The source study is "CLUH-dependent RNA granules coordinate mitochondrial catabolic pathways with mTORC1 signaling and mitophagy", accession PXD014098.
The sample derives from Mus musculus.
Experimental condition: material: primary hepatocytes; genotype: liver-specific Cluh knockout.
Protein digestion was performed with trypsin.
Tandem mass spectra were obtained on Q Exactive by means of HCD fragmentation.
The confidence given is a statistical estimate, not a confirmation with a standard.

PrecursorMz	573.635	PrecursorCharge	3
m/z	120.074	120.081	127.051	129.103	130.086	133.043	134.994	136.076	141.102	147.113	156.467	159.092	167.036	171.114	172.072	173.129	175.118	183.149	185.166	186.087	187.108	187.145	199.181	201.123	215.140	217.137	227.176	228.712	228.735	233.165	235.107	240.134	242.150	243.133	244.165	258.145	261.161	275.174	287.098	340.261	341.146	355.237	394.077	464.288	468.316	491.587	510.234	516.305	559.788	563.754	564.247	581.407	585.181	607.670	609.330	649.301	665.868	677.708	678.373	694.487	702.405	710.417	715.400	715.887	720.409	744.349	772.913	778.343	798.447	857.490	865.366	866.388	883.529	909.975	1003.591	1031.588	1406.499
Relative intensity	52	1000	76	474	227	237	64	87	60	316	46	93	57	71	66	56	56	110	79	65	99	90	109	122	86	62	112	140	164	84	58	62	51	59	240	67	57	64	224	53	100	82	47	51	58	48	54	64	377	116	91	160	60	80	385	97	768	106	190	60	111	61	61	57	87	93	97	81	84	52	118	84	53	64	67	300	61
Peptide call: QLLLLLC(cam)SEENMQK - 90%
Modified residues: carbamidomethylation on C7 | Theoretical neutral mass: 1717.8743 Da | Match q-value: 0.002 | From protein: Leucine-rich PPR motif-containing protein, mitochondrial (Lrpprc, Q6PB66) | Position in protein: 683-696 | Taxon: Mus musculus | Measured neutral mass: 1717.883 Da | Stretches of unproven order: Q1-L2, E10-M12
Fragment matches:
ion	m/z
y1-H2O	129.103
y1-NH3	130.086
immonium C(cam)	133.043
y1	147.113
b2	242.150
y2-NH3	258.145
y2	275.174
b3	355.237
b4	468.316
b5	581.407
y5	649.301
b6	694.487
y6	778.343
y7	865.366